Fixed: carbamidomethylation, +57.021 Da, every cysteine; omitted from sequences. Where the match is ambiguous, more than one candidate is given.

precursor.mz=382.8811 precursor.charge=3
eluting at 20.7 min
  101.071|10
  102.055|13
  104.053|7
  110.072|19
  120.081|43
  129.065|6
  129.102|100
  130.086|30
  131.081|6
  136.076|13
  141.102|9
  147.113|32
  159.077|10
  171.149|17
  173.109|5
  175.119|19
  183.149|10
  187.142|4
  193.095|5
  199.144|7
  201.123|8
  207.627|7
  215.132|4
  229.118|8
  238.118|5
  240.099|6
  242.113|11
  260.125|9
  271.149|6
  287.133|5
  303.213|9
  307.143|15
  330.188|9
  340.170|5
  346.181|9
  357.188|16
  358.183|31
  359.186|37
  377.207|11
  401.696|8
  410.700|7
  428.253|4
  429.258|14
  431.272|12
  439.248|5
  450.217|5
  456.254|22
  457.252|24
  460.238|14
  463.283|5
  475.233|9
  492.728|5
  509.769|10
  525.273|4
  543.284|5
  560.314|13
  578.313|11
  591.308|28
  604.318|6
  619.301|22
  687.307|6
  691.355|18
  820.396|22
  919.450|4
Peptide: KVVEMEQKR (prob. 0.99)
Molecular formula: C48H87N15O15S
Share of listed intensity explained: 22%
Cleavages seen: 8 of 8
Measured neutral mass: 1145.621 Da
Stretches of unproven order: none
Fragment matches:
101.07,immonium Q
102.06,immonium E
104.05,immonium M
175.12,y1
207.63,y3-NH3²⁺
303.21,y2
346.18,y5²⁺
377.21,parent-NH3³⁺
401.70,y6-H2O²⁺
410.70,y6²⁺
431.27,y3
460.24,y7²⁺
509.77,y8²⁺
543.28,y4-NH3
560.31,y4
691.36,y5
820.40,y6

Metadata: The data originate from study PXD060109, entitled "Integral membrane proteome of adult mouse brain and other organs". Species of origin: Mus musculus. Sample conditions: genotype: wild type; material: skeletal muscle; extract: integral membrane fraction (carbonate-extracted); time: adult. Proteolysis was carried out with trypsin.